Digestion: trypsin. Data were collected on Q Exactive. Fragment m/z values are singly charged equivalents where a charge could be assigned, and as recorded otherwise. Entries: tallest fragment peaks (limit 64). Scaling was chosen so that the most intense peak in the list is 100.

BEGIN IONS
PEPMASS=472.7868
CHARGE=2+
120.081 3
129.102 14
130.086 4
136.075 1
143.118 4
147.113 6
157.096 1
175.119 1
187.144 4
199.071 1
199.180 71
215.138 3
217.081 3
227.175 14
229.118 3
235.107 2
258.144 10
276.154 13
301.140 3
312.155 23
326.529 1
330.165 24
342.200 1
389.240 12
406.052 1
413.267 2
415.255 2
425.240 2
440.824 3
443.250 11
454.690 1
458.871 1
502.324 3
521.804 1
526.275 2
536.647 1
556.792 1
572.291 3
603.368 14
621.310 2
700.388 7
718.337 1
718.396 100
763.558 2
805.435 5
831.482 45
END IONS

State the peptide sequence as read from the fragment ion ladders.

Taking the precursor at m/z 472.7868 with its charge of 2+, we get a neutral mass of 943.559 Da.

Reading from the C-terminal end, the y series starts at water plus a proton (19.018):
y1 147.113: +128.095 = K
y2 276.154: +129.041 = E
y3 389.240: +113.086 = L/I
y4 502.324: +113.084 = L/I
y5 603.368: +101.044 = T
y6 718.396: +115.028 = D
y7 831.482: +113.086 = L/I
From the last y ion to the whole peptide (MH+): 113.08 = L/I

With a proton (1.007) as the starting point, the b ladder from the N-terminus reads:
b2 227.175: +226.168 = perhaps L/I + L/I
b3 342.200: +115.025 = D
b4 443.250: +101.050 = T

For the matched peptide, LLDTLIEK, the calculated mass is 943.559 Da. Telling L from I takes more than these masses.

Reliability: 99%
Ions assigned:
129.102 → y(1)-H2O
130.086 → y(1)-NH3
147.113 → y(1)
187.144 → int TL-CO
199.071 → int DT-H2O
199.180 → a(2)
215.138 → int TL
217.081 → int DT
227.175 → b(2)
229.118 → int LD
258.144 → y(2)-H2O
276.154 → y(2)
312.155 → int LDT-H2O
330.165 → int LDT
342.200 → b(3)
389.240 → y(3)
415.255 → a(4)
425.240 → b(4)-H2O
443.250 → b(4)
502.324 → y(4)
603.368 → y(5)
700.388 → y(6)-H2O
718.396 → y(6)
831.482 → y(7)